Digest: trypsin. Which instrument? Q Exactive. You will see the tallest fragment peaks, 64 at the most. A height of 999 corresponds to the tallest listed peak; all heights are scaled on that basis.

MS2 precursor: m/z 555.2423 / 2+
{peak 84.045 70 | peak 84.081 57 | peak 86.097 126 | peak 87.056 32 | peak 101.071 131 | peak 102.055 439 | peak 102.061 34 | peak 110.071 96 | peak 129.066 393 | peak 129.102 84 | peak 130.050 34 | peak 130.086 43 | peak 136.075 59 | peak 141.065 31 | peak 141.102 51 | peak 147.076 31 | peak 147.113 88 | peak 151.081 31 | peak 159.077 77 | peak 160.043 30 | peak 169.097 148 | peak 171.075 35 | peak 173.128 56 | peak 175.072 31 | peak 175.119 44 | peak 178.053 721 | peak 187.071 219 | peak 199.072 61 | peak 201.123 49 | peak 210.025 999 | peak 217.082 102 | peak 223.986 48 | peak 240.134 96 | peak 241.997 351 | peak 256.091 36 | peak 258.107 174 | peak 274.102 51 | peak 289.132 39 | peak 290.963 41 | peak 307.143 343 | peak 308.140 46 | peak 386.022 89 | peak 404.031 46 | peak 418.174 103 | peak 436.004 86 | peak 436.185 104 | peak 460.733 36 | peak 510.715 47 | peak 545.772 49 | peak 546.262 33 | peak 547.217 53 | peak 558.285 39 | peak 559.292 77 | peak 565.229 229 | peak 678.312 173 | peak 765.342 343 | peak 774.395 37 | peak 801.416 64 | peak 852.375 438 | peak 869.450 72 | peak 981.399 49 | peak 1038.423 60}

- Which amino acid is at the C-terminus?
  Residue: lysine (K).

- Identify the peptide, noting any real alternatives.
  AGESSLEEC[Carbamidomethyl]K [very strong, 99%]

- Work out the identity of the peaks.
  m/z 84.045: imm(E-H2O)
m/z 84.081: imm(K-NH3)
m/z 86.097: imm(L/I)
m/z 101.071: a2
m/z 102.055: imm(E)
m/z 129.066: b2
m/z 129.102: y1-H2O
m/z 130.086: y1-NH3
m/z 147.113: y1
m/z 256.091: GES-H2O internal
m/z 258.107: b3
m/z 274.102: GES internal
m/z 289.132: y2-H2O
m/z 307.143: y2
m/z 418.174: y3-H2O
m/z 436.185: y3
m/z 510.715: y9-H2O^2
m/z 547.217: y4-H2O
m/z 565.229: y4
m/z 678.312: y5
m/z 765.342: y6
m/z 852.375: y7